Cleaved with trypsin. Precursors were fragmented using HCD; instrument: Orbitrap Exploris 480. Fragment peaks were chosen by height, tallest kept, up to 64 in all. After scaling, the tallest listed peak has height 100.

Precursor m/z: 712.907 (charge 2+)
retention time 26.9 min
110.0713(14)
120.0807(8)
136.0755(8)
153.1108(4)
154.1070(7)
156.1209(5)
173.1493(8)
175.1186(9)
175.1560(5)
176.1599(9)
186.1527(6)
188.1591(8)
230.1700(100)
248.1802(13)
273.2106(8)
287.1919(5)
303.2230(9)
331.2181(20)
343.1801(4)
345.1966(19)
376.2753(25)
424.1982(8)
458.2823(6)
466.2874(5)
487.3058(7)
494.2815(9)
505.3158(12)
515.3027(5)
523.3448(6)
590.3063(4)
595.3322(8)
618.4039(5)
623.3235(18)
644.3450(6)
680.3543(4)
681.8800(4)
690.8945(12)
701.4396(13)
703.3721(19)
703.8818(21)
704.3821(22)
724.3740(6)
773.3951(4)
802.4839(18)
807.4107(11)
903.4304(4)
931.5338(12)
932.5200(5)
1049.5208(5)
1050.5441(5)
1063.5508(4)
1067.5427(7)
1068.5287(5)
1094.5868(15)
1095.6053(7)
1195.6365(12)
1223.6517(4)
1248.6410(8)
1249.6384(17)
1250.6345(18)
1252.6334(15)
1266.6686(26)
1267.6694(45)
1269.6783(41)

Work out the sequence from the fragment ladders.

The uncharged mass of the precursor at m/z 712.907 (2+) is 1423.799 Da.

The y-ion series, read from the C-terminus, with a start of 19.018 (water plus a proton):
y1 376.2753: +357.2575 = K(+229.16)
y2 505.3158: +129.0405 = E
y3 618.4039: +113.0881 = L/I
y4 701.4396: +83.0357 = T(-18.01)
y5 802.4839: +101.0443 = T
y6 931.5338: +129.0499 = E
y7 1094.5868: +163.0530 = Y
Going from the last y ion to the whole peptide (MH+): 330.22 = T with the terminal +229.16

Take a proton (1.007) as the start and read the b series from the N-terminus:
b1 331.2181: +330.2108 = T with the terminal +229.16
b2 494.2815: +163.0634 = Y
b3 623.3235: +129.0420 = E
b4 724.3740: +101.0505 = T
b5 807.4107: +83.0367 = T(-18.01)
b7 1049.5208: +242.1101 = possibly E + L/I, or N + Q (order not shown)
Step from the final b ion to the whole peptide (MH+ - H2O): 357.28 = K(+229.16)

The matched sequence, (+229.16)-TYETT(-18.01)LEK(+229.16), has a theoretical mass of 1423.796 Da. The masses do not tell L from I, so that choice is not read from the ladders.

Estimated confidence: 90%
Peak identities: imm. Y (136.0755); intact tag (230.1700); a(1)+ (303.2230); b(1)+ (331.2181); y(1)+ (376.2753); a(2)+ (466.2874); y(2)-H2O+ (487.3058); b(2)+ (494.2815); y(2)+ (505.3158); a(3)+ (595.3322); y(3)+ (618.4039); b(3)+ (623.3235); y(4)+ (701.4396); precursor-NH3++ (704.3821); b(4)+ (724.3740); y(5)+ (802.4839); b(5)+ (807.4107); y(6)+ (931.5338); b(7)+ (1049.5208); y(7)+ (1094.5868)